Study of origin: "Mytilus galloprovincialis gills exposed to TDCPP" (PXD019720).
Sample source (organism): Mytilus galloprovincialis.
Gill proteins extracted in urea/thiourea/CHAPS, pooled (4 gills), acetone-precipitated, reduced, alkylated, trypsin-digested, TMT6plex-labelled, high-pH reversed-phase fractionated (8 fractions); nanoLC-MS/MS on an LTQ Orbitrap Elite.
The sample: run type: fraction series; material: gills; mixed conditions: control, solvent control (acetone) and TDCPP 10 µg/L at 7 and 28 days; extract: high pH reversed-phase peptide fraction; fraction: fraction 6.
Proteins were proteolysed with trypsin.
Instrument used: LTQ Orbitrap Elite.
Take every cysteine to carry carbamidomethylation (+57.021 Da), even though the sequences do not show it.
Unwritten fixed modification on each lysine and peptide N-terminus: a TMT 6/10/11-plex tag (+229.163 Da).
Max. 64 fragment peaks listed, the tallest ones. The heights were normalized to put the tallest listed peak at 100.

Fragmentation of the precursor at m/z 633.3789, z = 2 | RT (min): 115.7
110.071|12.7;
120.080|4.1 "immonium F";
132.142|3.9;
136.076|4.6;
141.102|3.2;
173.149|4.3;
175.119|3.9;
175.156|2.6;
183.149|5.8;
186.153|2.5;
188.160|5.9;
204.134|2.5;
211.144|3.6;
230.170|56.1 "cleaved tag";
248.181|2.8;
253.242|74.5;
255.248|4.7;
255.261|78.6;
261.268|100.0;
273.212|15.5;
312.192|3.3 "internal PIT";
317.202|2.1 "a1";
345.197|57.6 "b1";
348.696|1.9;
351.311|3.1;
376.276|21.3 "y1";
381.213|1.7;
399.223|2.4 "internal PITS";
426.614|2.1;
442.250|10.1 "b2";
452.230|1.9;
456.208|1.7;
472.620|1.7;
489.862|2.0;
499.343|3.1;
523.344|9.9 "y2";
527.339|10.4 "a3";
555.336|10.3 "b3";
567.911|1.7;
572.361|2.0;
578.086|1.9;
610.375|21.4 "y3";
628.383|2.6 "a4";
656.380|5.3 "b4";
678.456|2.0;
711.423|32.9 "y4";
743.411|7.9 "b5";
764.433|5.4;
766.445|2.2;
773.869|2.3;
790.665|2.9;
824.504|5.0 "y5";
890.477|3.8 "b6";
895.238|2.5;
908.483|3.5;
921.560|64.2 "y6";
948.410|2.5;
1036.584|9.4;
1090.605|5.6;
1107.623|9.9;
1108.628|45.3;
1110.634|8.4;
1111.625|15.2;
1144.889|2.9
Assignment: DPITSFK - 0.99
Mass error: -0.0 ppm